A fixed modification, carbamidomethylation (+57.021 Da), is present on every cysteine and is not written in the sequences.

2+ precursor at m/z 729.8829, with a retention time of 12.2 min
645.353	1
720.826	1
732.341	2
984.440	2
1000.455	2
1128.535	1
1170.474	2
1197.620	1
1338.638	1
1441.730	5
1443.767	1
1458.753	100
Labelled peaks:
645.353  y6+
1000.455  b9+
1128.535  b10+
1458.753  parent+
Interpretation: KLNNENTGEQLAK, 90%
Mods: none
Calculated monoisotopic mass: 1457.7474 Da
Error: +2.6 ppm
Backbone bonds with an ion: 3 of 12
Source protein: Molecular chaperone HSP90 family-like protein (Fjoh_2572, A5FGS4)
Organism: Flavobacterium johnsoniae
Neutral mass: 1457.751 Da

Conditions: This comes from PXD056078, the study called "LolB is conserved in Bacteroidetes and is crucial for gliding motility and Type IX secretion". organism=Flavobacterium johnsoniae. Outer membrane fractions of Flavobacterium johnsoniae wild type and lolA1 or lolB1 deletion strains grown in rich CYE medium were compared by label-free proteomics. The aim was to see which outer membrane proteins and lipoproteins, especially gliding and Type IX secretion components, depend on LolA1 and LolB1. Proteolysis: trypsin. Spectra from timsTOF Pro.